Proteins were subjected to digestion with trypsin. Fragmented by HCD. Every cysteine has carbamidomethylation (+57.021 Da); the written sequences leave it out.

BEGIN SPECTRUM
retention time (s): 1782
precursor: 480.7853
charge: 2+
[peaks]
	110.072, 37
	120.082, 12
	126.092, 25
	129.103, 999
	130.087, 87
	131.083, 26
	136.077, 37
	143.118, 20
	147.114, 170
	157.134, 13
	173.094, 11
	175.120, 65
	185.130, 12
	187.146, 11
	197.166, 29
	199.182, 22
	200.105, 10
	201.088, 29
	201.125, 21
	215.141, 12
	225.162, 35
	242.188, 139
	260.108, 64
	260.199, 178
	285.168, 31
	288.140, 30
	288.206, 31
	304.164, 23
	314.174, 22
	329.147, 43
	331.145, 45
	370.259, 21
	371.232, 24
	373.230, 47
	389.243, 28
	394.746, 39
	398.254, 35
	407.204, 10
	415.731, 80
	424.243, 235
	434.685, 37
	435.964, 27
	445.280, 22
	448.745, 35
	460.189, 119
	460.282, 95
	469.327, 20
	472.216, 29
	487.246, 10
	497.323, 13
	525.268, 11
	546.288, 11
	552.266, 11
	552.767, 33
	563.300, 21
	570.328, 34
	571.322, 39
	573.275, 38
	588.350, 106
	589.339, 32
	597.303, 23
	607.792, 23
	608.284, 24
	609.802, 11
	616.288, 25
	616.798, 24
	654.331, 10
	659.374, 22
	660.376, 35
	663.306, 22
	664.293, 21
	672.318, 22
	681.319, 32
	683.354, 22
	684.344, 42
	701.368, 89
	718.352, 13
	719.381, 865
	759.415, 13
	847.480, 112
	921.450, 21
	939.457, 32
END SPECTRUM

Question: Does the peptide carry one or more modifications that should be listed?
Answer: None.

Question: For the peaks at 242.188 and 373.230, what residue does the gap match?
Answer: The interval measures 131.042 and matches methionine (M), residue mass 131.040.

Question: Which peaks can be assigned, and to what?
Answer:
  129.10 y1-H2O+
  130.09 y1-NH3+
  147.11 y1+
  173.09 int AE-CO
  200.11 int QA
  201.09 int AE
  225.16 b2-NH3+
  242.19 b2+
  260.11 int MQ
  260.20 y2+
  314.17 int AEI
  329.15 int QAE
  331.15 int MQA
  371.23 y3-H2O+
  373.23 b3+
  389.24 y3+
  415.73 y7-NH3++
  424.24 y7++
  460.19 int MQAE
  460.28 y4+
  570.33 y5-H2O+
  683.35 b6-H2O+
  684.34 b6-NH3+
  701.37 b6+
  719.38 y6+
  847.48 y7+

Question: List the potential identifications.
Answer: LKMQAEIK
Estimated probability: 99%

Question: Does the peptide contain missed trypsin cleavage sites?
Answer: 1, located after K2.

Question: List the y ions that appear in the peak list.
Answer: y1, y2, y3, y4, y6 and y7.

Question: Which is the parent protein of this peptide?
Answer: Cilia- and flagella-associated protein 45 (CFAP45, Q9UL16), residues 309 to 316.

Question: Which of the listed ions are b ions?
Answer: b2, b3 and b6.